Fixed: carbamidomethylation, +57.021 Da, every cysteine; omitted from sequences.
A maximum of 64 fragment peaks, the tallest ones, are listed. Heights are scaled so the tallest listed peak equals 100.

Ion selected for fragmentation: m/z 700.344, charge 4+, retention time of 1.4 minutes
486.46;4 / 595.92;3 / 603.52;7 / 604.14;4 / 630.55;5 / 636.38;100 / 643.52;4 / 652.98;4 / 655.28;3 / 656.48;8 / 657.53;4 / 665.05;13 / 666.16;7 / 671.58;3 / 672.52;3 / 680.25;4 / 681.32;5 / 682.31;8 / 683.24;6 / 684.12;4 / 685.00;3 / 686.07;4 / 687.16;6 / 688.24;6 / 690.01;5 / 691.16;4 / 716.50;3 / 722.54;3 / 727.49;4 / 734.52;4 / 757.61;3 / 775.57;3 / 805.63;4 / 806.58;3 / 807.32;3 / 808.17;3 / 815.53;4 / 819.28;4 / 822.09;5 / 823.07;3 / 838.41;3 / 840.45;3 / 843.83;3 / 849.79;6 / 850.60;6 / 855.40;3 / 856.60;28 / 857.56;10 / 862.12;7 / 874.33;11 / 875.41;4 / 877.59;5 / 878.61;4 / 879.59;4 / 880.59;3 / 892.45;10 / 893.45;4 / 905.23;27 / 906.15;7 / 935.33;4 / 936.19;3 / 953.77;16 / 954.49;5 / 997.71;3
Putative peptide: TLEWSTSSPPPFYNFAVVPHVHER with an M+1 precursor - 55%; TLEWSTSSPPPFYN[+0.9840]FAVVPHVHER - 35%
Neutral mass: 2797.347 Da (M+1 peak)
Annotated peaks (top candidate):
- 636.38: y16^3+
- 665.05: y17^3+
- 856.60: y14^2+
- 874.33: b8-H2O
- 875.41: b8-H2O isotope
- 892.45: b8
- 893.45: b8 isotope
- 905.23: y15^2+
- 953.77: y16^2+

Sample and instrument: Peptides were generated by digestion with trypsin. The instrument used was LTQ Orbitrap Velos. Fragment tolerance: 0.5 m/z.